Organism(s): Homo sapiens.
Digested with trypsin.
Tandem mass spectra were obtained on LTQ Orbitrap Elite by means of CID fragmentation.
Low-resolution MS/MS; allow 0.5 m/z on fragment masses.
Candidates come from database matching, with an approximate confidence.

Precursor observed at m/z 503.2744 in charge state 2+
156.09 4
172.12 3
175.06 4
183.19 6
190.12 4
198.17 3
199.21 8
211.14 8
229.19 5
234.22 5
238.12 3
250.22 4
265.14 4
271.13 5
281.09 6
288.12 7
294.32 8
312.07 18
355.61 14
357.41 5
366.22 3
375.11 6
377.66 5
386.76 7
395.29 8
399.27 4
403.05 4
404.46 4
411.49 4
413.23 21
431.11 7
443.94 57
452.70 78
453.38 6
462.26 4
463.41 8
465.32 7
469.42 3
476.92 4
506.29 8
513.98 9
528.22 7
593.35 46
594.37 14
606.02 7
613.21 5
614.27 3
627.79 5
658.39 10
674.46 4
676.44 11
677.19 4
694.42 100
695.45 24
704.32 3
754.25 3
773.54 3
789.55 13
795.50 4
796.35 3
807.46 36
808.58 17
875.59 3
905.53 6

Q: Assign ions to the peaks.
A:
* 175.06 = y1 +R
* 506.29 = y4 +MSI
* 593.35 = y5 +S
* 694.42 = y6 +T
* 807.46 = y7 +L
* 452.70 = y8++ +P
* 199.21 = b2 +TP
* 312.07 = b3 +L
* 413.23 = b4 +T
* 676.44 = y6-H2O
* 443.94 = y8-H2O++
* 395.29 = b4-H2O
* 594.37 = y5 iso1
* 695.45 = y6 iso1
* 808.58 = y7 iso1

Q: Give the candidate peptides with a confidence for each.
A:
- TPLTSMSIR: 0.99

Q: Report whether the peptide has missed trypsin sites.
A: Zero missed sites.

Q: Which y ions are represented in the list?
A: y1, y4, y5, y6, y7 and y8.